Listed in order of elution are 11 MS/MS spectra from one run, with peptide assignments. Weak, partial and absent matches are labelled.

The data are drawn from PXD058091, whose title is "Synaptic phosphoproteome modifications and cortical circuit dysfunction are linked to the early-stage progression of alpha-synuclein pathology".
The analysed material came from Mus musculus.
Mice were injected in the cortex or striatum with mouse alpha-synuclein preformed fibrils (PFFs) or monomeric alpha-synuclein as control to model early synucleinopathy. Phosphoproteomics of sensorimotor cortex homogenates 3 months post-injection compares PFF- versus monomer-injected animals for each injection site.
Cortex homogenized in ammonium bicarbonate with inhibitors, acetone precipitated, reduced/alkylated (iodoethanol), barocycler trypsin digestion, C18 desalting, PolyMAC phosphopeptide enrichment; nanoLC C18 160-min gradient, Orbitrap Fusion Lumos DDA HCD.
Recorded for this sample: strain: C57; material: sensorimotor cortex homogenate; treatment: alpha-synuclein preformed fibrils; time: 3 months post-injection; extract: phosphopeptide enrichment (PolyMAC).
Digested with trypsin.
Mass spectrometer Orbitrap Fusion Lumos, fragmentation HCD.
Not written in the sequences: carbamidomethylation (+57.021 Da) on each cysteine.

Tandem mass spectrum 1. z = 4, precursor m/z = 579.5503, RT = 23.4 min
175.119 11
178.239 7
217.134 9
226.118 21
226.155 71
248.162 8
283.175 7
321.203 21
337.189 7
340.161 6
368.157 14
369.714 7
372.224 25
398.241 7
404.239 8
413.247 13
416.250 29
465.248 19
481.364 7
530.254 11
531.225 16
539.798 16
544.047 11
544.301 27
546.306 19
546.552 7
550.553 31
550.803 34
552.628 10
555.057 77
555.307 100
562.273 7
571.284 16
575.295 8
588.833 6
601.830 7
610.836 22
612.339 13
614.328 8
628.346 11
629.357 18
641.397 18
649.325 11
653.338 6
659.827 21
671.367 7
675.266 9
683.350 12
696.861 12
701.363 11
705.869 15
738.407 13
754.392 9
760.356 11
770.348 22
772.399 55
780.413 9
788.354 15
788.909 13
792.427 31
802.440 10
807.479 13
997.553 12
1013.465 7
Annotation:
y2	248.162
y4	416.250
y6	641.397
y6++	321.203
y8++	413.247
y12++	659.827
y18+++	649.325
b6	614.328
b7	701.363
b8	772.399
b10	997.553
y4-H2O	398.241
y8-H2O	807.479
y8-H2O++	404.239
y12-H3PO4++	610.836
y16-H3PO4++	802.440
b7-H2O	683.350
b8-H2O	754.392
b14-H3PO4++	696.861
b16-H3PO4++	788.909
precursor-H3PO4++++	555.057
precursor-NH3++++	575.295
internal-GPK	283.175
internal-PKPFSA	628.346
precursor-H3PO4++++ isotope	555.307
Matches:
1. SGPKPFSAPKPQTS[Phospho]PSPKPATK [toss-up, 60%]
2. SGPKPFSAPKPQTSPS[Phospho]PKPATK [long shot, 20%]
3. SGPKPFSAPKPQT[Phospho]SPSPKPATK [long shot, 5%]
These differ only in where the modification sits.
Protein match: Adenylyl cyclase-associated protein 1 (Cap1, P40124)
Location: 294-315

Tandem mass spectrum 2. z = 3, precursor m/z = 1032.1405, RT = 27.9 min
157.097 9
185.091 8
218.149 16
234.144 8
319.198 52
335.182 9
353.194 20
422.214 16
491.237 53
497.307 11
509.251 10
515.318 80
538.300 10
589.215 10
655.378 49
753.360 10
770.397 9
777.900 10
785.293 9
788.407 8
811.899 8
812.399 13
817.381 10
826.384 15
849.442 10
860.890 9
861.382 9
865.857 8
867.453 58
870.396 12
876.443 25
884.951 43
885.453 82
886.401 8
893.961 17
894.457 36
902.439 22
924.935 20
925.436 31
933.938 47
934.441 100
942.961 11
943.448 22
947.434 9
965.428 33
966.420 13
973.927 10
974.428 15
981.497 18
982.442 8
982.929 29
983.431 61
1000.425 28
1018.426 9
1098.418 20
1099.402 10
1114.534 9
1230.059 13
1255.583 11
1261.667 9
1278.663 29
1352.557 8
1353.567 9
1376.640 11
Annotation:
y2	234.144
y26++	1230.059
b18++	870.396
b19++	934.441
y20-NH3++	966.420
b6-H3PO4	538.300
b18-H2O++	861.382
b19-H3PO4++	885.453
b19-H2O++	925.436
Matches:
1. S[Phospho]PVGKSPPATGSAYGSSQKEESAASGGAAYSK [toss-up, 45%]
2. SPVGKS[Phospho]PPATGSAYGSSQKEESAASGGAAYSK [long shot, 5%]
These differ only in where the modification sits.

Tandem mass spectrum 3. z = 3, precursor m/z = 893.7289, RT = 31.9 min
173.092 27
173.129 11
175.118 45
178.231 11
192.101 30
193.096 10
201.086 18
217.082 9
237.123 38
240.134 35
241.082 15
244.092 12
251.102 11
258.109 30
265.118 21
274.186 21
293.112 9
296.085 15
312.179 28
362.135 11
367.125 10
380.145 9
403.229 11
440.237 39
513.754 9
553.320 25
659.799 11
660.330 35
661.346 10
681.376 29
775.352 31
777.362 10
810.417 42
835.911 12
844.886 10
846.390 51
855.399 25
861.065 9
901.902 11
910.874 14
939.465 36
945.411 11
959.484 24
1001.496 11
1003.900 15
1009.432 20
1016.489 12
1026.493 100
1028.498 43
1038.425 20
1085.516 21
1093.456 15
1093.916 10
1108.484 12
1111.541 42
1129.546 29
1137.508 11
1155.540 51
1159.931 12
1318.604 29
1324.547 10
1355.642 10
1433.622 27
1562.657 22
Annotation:
y1	175.118
y2	274.186
y3	403.229
y5	660.330
y6	775.352
y7	846.390
y8	959.484
y11	1355.642
b2	201.086
b3	258.109
b10	1108.484
b12	1324.547
b14++	777.362
y9-H3PO4	1028.498
y10-H3PO4	1129.546
y18-H3PO4++	1016.489
a2	173.092
precursor-H3PO4+++	861.065
Matches:
1. AEGYEKTDDVSEKTS[Phospho]LADQEEVR [very likely, 95%]
Modified residues: phosphorylation on S15
Formula: C107H172N29O49P
Share of listed intensity explained: 30%
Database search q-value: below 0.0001
Protein match: Phospholipid-transporting ATPase IA (Atp8a1, P70704)
Location: 15-37
Stretches of unproven order: A1-E2, Y4-V10, S11-E12, K13-T14, Q19-E20

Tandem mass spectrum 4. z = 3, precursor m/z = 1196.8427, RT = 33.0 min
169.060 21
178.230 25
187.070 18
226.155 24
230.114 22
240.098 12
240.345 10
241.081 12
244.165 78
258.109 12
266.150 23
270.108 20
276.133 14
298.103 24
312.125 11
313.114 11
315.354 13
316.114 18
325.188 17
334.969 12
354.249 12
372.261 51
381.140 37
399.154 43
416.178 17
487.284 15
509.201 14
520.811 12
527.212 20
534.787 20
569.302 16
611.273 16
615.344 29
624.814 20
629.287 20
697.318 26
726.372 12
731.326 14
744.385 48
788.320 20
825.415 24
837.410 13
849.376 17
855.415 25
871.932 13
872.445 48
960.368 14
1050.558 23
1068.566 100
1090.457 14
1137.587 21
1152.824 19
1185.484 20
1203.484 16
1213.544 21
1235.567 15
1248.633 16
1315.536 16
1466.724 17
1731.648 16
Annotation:
y2	244.165
y3	372.261
y4	487.284
y5	615.344
y6	744.385
y7	872.445
y9	1068.566
y9++	534.787
y10	1235.567
b2	187.070
b3	316.114
b11	1203.484
y2-H2O	226.155
y3-H2O	354.249
y6-H2O	726.372
y7-NH3	855.415
y9-H2O	1050.558
y10-H3PO4	1137.587
y10-H3PO4++	569.302
y13-H3PO4	1466.724
b2-H2O	169.060
b3-H2O	298.103
b4-H2O	399.154
b5-H2O	527.212
b11-H2O	1185.484
internal-TQ	230.114
internal-QE-H2O	240.098
internal-QE	258.109
internal-FQ	276.133
internal-PVQ	325.188
internal-GETQ	416.178
internal-PVQEQD	697.318
Matches:
1. EGETQSGTFEHESQSDFQNSQS[Phospho]PVQEQDKPK [very likely, 90%]
Modified residues: phosphorylation on S22
Formula: C145H219N42O63P
Share of listed intensity explained: 64%
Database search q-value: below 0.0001
Protein match: RNA binding motif protein 6 (Rbm6, S4R1W5)
Location: 341-371
Stretches of unproven order: E1-G2, T4-H11, E12-Q21, P23-V24, P30-K31

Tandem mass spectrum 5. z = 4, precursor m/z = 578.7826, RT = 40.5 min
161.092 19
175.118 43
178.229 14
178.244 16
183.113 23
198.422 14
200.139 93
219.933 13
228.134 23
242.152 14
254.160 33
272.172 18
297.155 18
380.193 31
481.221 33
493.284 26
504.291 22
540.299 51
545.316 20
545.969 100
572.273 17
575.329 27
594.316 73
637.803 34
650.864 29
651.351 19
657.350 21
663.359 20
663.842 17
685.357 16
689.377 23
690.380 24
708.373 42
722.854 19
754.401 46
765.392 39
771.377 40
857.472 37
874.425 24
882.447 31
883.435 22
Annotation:
y7	857.472
y8++	493.284
y10++	594.316
y11++	650.864
y12++	708.373
y13++	765.392
b2	228.134
b6-H3PO4	572.273
b7-H3PO4	685.357
a2	200.139
precursor+++	771.377
Matches:
1. NLTSS[Phospho]SLNDISDKPEKDQLK [long shot, 35%]
2. NLTS[Phospho]SSLNDISDKPEKDQLK [long shot, 35%]
3. NLT[Phospho]SSSLNDISDKPEKDQLK [long shot, 15%]
4. NLTSSS[Phospho]LNDISDKPEKDQLK [long shot, 10%]
These differ only in where the modification sits.
Protein match: Electrogenic sodium bicarbonate cotransporter 1 (Slc4a4, O88343)
Location: 252-271

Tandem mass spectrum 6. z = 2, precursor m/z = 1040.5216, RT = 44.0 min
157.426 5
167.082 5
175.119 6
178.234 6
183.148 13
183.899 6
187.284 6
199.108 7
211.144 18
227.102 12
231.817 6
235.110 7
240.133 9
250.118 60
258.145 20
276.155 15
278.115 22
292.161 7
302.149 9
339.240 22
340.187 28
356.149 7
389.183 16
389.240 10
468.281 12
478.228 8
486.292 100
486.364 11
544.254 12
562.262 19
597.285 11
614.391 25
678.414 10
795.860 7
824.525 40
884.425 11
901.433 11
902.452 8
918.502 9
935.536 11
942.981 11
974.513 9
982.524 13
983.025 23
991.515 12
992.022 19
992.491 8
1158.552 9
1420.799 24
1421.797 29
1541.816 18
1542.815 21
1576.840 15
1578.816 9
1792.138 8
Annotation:
y2	276.155
y3	389.240
y4	486.292
y5	614.391
y7	824.525
y12	1420.799
b2	278.115
y2-H2O	258.145
y4-H2O	468.281
y14-H3PO4	1576.840
y16-H2O++	974.513
b3-NH3	389.183
b5-H3PO4	562.262
b8-H3PO4	901.433
b10-H3PO4	1158.552
a2	250.118
internal-PI-CO	183.148
internal-PE-CO	199.108
internal-PI	211.144
internal-PE	227.102
internal-PIK	339.240
internal-PEI	340.187
internal-PEIQE	597.285
y12 isotope	1421.797
Matches:
1. NYKSS[Phospho]PEIQEPIKPLEK [very likely, 90%]
2. NYKS[Phospho]SPEIQEPIKPLEK [long shot, 10%]
These differ only in where the modification sits.
Modified residues: phosphorylation on S5
Formula: C90H147N22O32P
Share of listed intensity explained: 64%
Protein match: RAB11-binding protein RELCH (Relch, Q148V7)
Location: 240-256
Stretches of unproven order: N1-Y2, K3-S5, P6-E10, P11-I12, E16-K17

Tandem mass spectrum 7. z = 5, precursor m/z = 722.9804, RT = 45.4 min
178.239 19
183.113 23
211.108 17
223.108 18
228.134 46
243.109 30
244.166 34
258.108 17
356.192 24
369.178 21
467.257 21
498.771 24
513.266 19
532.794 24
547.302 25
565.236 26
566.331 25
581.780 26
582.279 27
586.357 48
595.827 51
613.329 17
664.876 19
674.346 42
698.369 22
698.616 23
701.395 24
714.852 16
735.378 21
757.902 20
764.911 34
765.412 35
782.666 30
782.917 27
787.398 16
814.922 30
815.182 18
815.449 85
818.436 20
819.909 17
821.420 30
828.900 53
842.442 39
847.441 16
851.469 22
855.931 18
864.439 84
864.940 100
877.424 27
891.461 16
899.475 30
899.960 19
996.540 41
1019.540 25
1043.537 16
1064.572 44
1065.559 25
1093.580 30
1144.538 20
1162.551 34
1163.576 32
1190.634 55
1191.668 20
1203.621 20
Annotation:
y2	244.166
y5	565.236
y8	877.424
y11	1162.551
y11++	581.780
y15++	787.398
y17++	864.439
y18++	899.960
b2	228.134
b3	356.192
b20++	1019.540
y5-H3PO4	467.257
y11-H3PO4	1064.572
y11-H2O	1144.538
y11-H3PO4++	532.794
y17-H3PO4++	815.449
y17-NH3++	855.931
b2-NH3	211.108
b10-H2O	1093.580
b11-H2O	1190.634
internal-NQ	243.109
internal-QE	258.108
internal-PGPSVK	566.331
y11++ isotope	582.279
y17++ isotope	864.940
Matches:
1. LNQEALQTGRPLSPIGHAPGPSVKPTSPSKPGS[Phospho]PK [very likely, 90%]
Modified residues: phosphorylation on S33
Formula: C155H257N46O51P
Share of listed intensity explained: 46%
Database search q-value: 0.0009
Protein match: Synaptopodin (Synpo, Q8CC35)
Location: 190-224
Stretches of unproven order: L1-N2, E4-H17, P19-G20, P21-K24, P25-S27, P28-K30, P31-S33, P34-K35

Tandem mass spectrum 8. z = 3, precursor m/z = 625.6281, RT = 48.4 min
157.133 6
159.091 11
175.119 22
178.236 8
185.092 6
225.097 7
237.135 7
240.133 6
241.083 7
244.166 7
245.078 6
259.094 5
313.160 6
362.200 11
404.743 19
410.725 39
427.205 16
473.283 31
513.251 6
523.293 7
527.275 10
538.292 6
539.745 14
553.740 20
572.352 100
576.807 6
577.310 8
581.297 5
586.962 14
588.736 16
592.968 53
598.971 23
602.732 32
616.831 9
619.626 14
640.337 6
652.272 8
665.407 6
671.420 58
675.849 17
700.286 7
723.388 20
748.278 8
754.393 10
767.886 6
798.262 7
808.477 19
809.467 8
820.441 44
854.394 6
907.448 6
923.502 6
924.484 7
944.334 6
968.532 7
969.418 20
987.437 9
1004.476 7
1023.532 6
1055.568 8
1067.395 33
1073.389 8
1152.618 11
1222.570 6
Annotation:
y1	175.119
y4	473.283
y5	572.352
y6	671.420
y7	808.477
y7++	404.743
y8	923.502
y12++	675.849
b9	1067.395
b10++	602.732
b3-H3PO4	313.160
b4-H3PO4	427.205
b7-H2O	748.278
b8-H3PO4	854.394
b9-H3PO4	969.418
b10-H3PO4++	553.740
precursor-H3PO4+++	592.968
precursor-H2O+++	619.626
internal-HV	237.135
immonium W	159.091
Matches:
1. S[Phospho]RSNPGSWDHVVGQIR [toss-up, 60%]
2. SRS[Phospho]NPGSWDHVVGQIR [toss-up, 40%]
These differ only in where the modification sits.

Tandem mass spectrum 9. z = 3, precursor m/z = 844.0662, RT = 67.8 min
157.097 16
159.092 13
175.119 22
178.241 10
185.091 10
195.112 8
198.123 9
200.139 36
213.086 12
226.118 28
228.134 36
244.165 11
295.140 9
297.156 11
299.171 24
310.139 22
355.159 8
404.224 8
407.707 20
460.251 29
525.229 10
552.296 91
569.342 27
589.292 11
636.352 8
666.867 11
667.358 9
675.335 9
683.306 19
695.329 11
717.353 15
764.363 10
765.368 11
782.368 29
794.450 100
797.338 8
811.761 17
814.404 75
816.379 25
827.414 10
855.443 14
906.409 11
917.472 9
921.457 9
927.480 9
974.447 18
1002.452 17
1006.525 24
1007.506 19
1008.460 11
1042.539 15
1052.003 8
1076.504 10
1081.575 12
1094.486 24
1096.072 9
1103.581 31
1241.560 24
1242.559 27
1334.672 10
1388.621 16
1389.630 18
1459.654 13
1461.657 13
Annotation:
y1	175.119
y5	569.342
y7	794.450
y9	1006.525
y10	1103.581
y10++	552.296
b3	226.118
b4	297.156
y4-NH3++	228.134
a3	198.123
internal-PPD	310.139
Matches:
1. GAPAPS[Phospho]PPTS[Phospho]PPPLPPDPQPSPLR [likely, 65%]
2. GAPAPSPPT[Phospho]S[Phospho]PPPLPPDPQPSPLR [long shot, 15%]
3. GAPAPS[Phospho]PPT[Phospho]SPPPLPPDPQPSPLR [long shot, 10%]
These differ only in where the modification sits.
Protein match: IQ motif and SEC7 domain-containing protein 3 (Iqsec3, Q3TES0)
Location: 1063-1086

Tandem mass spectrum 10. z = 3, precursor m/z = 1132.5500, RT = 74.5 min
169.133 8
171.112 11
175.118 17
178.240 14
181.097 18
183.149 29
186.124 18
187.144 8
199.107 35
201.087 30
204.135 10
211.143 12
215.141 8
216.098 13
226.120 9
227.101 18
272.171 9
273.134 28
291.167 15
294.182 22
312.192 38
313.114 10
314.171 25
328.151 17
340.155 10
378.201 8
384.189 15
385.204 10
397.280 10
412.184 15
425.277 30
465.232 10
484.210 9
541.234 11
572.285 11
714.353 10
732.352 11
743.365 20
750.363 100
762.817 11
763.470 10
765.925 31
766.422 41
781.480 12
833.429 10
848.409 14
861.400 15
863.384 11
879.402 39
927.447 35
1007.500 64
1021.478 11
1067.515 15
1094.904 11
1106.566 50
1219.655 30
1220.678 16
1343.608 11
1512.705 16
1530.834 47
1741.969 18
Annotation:
y2	204.135
y3	291.167
y4	378.201
y5	465.232
y8	750.363
y9	879.402
y10	1007.500
y11	1106.566
y12	1219.655
y15	1530.834
y15++	765.925
b2	216.098
y2-H2O	186.124
y8-H2O	732.352
y9-H2O	861.400
b3-NH3	313.114
b4-NH3	412.184
b5-NH3	541.234
internal-IPT-H2O	294.182
internal-IPT	312.192
internal-IPTI	425.277
y15++ isotope	766.422
Matches:
1. QSNVEDS[Phospho]PEKTCSIPIPTIIVKEPSTSSSGK [likely, 65%]
2. QSNVEDSPEKTCS[Phospho]IPIPTIIVKEPSTSSSGK [long shot, 20%]
3. QSNVEDSPEKT[Phospho]CSIPIPTIIVKEPSTSSSGK [long shot, 5%]
These differ only in where the modification sits.
Protein match: SH3 and multiple ankyrin repeat domains protein 2 (Shank2, Q80Z38)
Location: 642-672

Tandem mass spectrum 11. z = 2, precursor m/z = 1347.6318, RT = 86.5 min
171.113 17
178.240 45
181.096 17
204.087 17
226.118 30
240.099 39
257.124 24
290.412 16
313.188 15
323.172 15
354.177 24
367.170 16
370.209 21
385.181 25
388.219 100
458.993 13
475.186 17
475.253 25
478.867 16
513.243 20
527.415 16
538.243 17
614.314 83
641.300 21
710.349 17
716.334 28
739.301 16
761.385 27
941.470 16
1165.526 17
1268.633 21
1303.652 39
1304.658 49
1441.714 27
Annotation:
y4	388.219
y6	614.314
y7	761.385
b2	171.113
y4-H2O	370.209
y19-H3PO4++	941.470
Matches:
1. AVGSMPTAGS[Phospho]AGSVPENLNLFPEPGSK [long shot, 25%]
2. AVGSMPTAGSAGS[Phospho]VPENLNLFPEPGSK [long shot, 20%]
3. AVGS[Phospho]MPTAGSAGSVPENLNLFPEPGSK [long shot, 10%]
These differ only in where the modification sits.